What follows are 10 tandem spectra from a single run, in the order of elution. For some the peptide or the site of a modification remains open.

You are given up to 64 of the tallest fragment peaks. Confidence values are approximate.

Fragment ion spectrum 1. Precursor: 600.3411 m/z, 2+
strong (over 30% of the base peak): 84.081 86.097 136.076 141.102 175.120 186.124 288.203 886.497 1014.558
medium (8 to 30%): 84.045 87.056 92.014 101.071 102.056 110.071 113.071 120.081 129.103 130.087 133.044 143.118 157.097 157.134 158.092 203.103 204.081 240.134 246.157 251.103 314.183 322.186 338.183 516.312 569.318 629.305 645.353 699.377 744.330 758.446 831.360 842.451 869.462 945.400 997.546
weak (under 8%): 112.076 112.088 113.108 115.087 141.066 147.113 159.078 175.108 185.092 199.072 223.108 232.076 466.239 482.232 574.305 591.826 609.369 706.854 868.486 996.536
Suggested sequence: (+57.02)-KQQLEVELR
Estimated probability: 0.70
Close rivals: K(+57.02)QQLEVELR (prob. 0.20)
Identified fragments, assuming the first:
m/z 84.081: immonium K-NH3
m/z 86.097: immonium L/I
m/z 186.124: b1
m/z 175.120: y1
m/z 886.497: y7
m/z 1014.558: y8
m/z 288.203: y2
m/z 84.045: immonium E-H2O
m/z 758.446: y6
m/z 101.071: immonium Q
m/z 314.183: b2
m/z 102.056: immonium E
m/z 645.353: y5
m/z 158.092: y1-NH3
m/z 997.546: y8-NH3
m/z 516.312: y4
m/z 869.462: y7-NH3
m/z 591.826: p-NH3^2+
m/z 868.486: y7-H2O
m/z 996.536: y8-H2O
m/z 112.088: immonium R-NH3

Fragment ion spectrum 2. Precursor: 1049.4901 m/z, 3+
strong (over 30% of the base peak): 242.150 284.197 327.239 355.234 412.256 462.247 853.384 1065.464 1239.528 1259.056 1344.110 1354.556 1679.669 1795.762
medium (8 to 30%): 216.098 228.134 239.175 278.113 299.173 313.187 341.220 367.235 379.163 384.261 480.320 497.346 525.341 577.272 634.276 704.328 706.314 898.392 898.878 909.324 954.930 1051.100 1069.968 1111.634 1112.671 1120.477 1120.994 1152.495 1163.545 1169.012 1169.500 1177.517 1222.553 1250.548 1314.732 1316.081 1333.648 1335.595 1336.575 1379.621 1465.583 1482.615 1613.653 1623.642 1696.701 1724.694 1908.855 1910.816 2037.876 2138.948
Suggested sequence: AVLAGIYNTTELVM(+57.02)MQDSSPDFEDTWR
Estimated probability: 0.25
Close rivals: AVLAGIYNTTE(+57.02)LVMMQDSSPDFEDTWR (prob. 0.10); something else (prob. 0.65)
Identified fragments, assuming the first:
m/z 284.197: b3
m/z 1354.556: y11
m/z 853.384: y6
m/z 1065.464: y8
m/z 1239.528: y10
m/z 462.247: y3
m/z 412.256: b5
m/z 242.150: internal LAG
m/z 327.239: a4
m/z 355.234: b4
m/z 1613.653: y13
m/z 384.261: a5
m/z 1152.495: y9
m/z 577.272: y4
m/z 1465.583: y12-NH3
m/z 497.346: a6
m/z 1482.615: y12
m/z 706.314: y5
m/z 525.341: b6
m/z 341.220: internal VLAG
m/z 278.113: internal YN
m/z 379.163: internal YNT
m/z 216.098: internal NT

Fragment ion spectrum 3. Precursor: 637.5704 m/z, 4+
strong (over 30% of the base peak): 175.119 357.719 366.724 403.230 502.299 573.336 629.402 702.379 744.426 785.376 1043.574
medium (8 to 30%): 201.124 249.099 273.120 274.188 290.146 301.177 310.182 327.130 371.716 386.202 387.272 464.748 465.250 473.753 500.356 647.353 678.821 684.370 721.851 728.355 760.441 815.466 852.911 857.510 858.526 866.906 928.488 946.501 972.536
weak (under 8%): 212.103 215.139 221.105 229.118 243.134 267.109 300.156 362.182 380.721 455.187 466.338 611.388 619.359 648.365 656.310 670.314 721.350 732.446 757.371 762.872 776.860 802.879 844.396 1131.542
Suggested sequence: (+57.02)-APNDFKLHDFNVGGYIEAVLDR
Estimated probability: 0.70
Close rivals: something else (prob. 0.30)
Identified fragments:
m/z 702.379: y6
m/z 573.336: y5
m/z 403.230: y3
m/z 175.119: y1
m/z 502.299: y4
m/z 785.376: b14^2+
m/z 815.466: y7
m/z 866.906: b15^2+
m/z 678.821: b11^2+
m/z 684.370: y6-H2O
m/z 290.146: y2
m/z 728.355: b12^2+
m/z 201.124: internal LD-CO
m/z 327.130: internal PND
m/z 386.202: y3-NH3
m/z 273.120: y2-NH3
m/z 455.187: b4
m/z 243.134: internal IE
m/z 670.314: b11-NH3^2+
m/z 215.139: internal IE-CO
m/z 229.118: internal LD
m/z 212.103: internal PN
m/z 300.156: internal EAV
m/z 776.860: b14-NH3^2+

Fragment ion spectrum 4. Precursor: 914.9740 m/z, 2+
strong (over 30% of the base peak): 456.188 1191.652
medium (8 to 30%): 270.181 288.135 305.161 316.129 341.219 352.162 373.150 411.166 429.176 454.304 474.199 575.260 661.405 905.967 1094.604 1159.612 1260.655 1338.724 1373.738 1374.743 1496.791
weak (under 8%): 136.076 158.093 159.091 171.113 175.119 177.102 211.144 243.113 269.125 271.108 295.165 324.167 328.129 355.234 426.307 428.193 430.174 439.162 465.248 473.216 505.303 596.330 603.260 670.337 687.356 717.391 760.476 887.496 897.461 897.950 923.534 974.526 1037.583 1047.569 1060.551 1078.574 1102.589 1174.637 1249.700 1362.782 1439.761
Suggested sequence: (+57.02)-QFGTFPGNYVRPLYL
Estimated probability: 0.50
Close rivals: something else (prob. 0.50)
Identified fragments:
m/z 1191.652: y10
m/z 373.150: b3-NH3
m/z 316.129: b2-NH3
m/z 1496.791: y13
m/z 1338.724: y11
m/z 905.967: p-H2O^2+
m/z 474.199: b4-NH3
m/z 1094.604: y9
m/z 305.161: a2
m/z 661.405: y5
m/z 923.534: y7
m/z 473.216: b4-H2O
m/z 687.356: internal PGNYVR
m/z 760.476: y6
m/z 136.076: immonium Y
m/z 596.330: y10^2+
m/z 1174.637: y10-NH3
m/z 505.303: y4
m/z 269.125: internal PGN
m/z 1439.761: y12
m/z 295.165: y2
m/z 211.144: internal PL
m/z 1037.583: y8
m/z 158.093: a1

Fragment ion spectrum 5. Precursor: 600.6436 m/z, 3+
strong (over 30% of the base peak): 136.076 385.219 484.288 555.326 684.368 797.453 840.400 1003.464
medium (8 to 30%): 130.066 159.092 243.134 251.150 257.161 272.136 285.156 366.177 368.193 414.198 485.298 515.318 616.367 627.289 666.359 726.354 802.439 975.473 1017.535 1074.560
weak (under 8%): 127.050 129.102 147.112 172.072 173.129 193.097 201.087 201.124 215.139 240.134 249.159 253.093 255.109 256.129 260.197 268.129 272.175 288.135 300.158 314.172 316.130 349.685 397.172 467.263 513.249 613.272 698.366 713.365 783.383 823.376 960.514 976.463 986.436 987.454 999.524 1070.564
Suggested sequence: LHDFNVGGYIEAVLD(-18.01)R
Estimated probability: 0.90
Modifications: dehydration on D15
Theoretical neutral mass: 1798.9002 Da
Precursor error: +4.8 ppm
Stretches of unproven order: L1-H2, D15-R16
Identified fragments:
m/z 684.368: y6
m/z 555.326: y5
m/z 136.076: immonium Y
m/z 385.219: y3
m/z 484.288: y4
m/z 1003.464: b9
m/z 840.400: b8
m/z 797.453: y7
m/z 627.289: b5
m/z 368.193: y3-NH3
m/z 666.359: y6-H2O
m/z 272.136: y2
m/z 726.354: b6
m/z 366.177: b3
m/z 975.473: a9
m/z 1017.535: y9
m/z 243.134: internal IE
m/z 251.150: b2
m/z 1074.560: y10
m/z 986.436: b9-NH3
m/z 823.376: b8-NH3
m/z 960.514: y8
m/z 215.139: internal IE-CO
m/z 783.383: b7
m/z 255.109: y2-NH3
m/z 201.087: internal EA
m/z 253.093: internal HD
m/z 999.524: y9-H2O
m/z 513.249: b4
m/z 314.172: internal IEA
m/z 698.366: a6
m/z 467.263: y4-NH3
m/z 300.158: internal EAV

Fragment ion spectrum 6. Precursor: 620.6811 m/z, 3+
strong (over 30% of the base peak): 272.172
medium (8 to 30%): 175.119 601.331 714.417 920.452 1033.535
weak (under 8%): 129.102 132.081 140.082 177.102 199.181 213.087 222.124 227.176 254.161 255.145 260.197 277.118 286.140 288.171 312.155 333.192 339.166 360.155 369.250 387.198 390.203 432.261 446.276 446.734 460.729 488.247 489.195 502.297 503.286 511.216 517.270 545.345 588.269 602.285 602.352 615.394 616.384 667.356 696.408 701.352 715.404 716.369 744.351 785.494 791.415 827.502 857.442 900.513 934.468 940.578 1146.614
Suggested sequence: (+57.02)-FKVPDFELLLLTDPR
Estimated probability: 0.70
Close rivals: something else (prob. 0.30)
Identified fragments:
m/z 272.172: y2
m/z 714.417: y6
m/z 601.331: y5
m/z 1033.535: b8
m/z 175.119: y1
m/z 920.452: b7
m/z 177.102: a1
m/z 333.192: b2
m/z 827.502: y7
m/z 199.181: internal LL-CO
m/z 255.145: y2-NH3
m/z 602.285: internal PDFEL
m/z 432.261: b3
m/z 489.195: internal PDFE
m/z 517.270: b8^2+
m/z 460.729: b7^2+
m/z 227.176: internal LL
m/z 488.247: y4
m/z 213.087: internal PD
m/z 1146.614: b9
m/z 360.155: internal PDF
m/z 254.161: y2-H2O
m/z 940.578: y8
m/z 277.118: internal FE
m/z 390.203: internal FEL
m/z 791.415: b6
m/z 696.408: y6-H2O
m/z 387.198: y3
m/z 503.286: internal FELL
m/z 312.155: internal VPD

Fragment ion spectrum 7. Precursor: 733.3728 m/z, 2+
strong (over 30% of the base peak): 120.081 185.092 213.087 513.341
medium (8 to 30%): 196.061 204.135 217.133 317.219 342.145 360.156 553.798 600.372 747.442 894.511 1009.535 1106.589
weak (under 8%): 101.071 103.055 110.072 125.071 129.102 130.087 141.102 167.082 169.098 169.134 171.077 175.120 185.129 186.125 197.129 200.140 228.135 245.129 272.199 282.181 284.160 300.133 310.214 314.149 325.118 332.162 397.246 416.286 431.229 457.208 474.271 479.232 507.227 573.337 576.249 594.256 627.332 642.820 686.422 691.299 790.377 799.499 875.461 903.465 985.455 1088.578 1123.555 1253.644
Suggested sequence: unidentified

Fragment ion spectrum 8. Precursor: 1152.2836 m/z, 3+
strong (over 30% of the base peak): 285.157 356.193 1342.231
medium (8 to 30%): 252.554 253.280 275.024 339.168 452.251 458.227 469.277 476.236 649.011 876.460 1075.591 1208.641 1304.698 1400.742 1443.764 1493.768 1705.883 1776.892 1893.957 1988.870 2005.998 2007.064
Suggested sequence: (+57.02)-GVAALTSDPAVQAIVLDTASDVLDKASSLIEEAK
Estimated probability: 0.40
Close rivals: something else (prob. 0.60)
Identified fragments:
m/z 285.157: b3
m/z 356.193: b4
m/z 1342.231: y26^2+
m/z 1493.768: y29^2+
m/z 469.277: b5
m/z 1075.591: y10
m/z 876.460: y8
m/z 1776.892: y17
m/z 1208.641: y23^2+
m/z 476.236: y4
m/z 458.227: y4-H2O

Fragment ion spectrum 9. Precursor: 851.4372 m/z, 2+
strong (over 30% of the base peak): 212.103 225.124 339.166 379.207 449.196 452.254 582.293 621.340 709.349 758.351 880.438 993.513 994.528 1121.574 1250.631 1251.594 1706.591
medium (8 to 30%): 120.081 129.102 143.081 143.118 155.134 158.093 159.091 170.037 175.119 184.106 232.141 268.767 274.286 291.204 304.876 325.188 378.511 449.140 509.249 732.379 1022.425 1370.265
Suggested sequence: (+27.99)-VPNLEQLMQLEFGR
Estimated probability: 0.85
Close rivals: something else (prob. 0.15)
Modifications: formylation on the N-terminus
Theoretical neutral mass: 1700.8556 Da
Precursor error: +2.5 ppm
Stretches of unproven order: V1-P2, M8-Q9, L10-E11
Identified fragments:
m/z 339.166: b3
m/z 1250.631: y10
m/z 212.103: internal PN
m/z 1121.574: y9
m/z 880.438: y7
m/z 993.513: y8
m/z 379.207: y3
m/z 225.124: b2
m/z 709.349: b6
m/z 621.340: y5
m/z 582.293: internal PNLEQ
m/z 452.254: b4
m/z 732.379: y6-NH3
m/z 120.081: immonium F
m/z 325.188: internal PNL
m/z 232.141: y2
m/z 175.119: y1
m/z 158.093: y1-NH3

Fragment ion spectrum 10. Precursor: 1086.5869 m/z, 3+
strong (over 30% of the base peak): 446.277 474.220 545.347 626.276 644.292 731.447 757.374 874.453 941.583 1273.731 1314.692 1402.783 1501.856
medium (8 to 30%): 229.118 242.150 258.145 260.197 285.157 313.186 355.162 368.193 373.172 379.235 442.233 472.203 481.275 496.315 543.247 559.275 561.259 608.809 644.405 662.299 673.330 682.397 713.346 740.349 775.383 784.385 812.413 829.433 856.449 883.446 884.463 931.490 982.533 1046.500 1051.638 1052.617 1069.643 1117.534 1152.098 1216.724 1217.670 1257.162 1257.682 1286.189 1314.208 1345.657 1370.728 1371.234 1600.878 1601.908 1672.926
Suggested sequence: (+57.02)-LSDTSTLVGDAVELQAVVEGFQPISVVWLK
Estimated probability: 0.70
Close rivals: something else (prob. 0.30)
Identified fragments:
m/z 757.374: b7-H2O
m/z 941.583: y8
m/z 1273.731: y11
m/z 874.453: b8
m/z 644.292: b6-H2O
m/z 474.220: b4
m/z 446.277: y3
m/z 1501.856: y13
m/z 1402.783: y12
m/z 545.347: y4
m/z 731.447: y6
m/z 775.383: b7
m/z 1117.534: b11
m/z 1216.724: y10
m/z 1069.643: y9
m/z 260.197: y2
m/z 543.247: b5-H2O
m/z 561.259: b5
m/z 258.145: b2
m/z 1046.500: b10
m/z 229.118: internal VE
m/z 1345.657: b13
m/z 1052.617: y9-NH3
m/z 682.397: internal PISVVW
m/z 662.299: b6
m/z 496.315: internal PISVV
m/z 242.150: internal LQ
m/z 856.449: b8-H2O
m/z 373.172: b3
m/z 442.233: internal ELQA
m/z 313.186: internal LQA
m/z 1051.638: y9-H2O
m/z 355.162: b3-H2O

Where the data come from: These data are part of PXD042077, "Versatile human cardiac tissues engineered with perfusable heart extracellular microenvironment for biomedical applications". The sample material stems from Sus scrofa domesticus. Decellularized porcine heart extracellular matrix (HEM) hydrogel, used as a scaffold for engineered human cardiac tissues, was profiled by bottom-up proteomics. The design tests reproducibility across production batches from one donor (A#1–A#3) and across different donor hearts (A, B, C). Experimental condition: material: decellularized heart extracellular matrix hydrogel. The peptides come from proteins digested with trypsin. MS/MS on Q Exactive HF, fragmentation by HCD.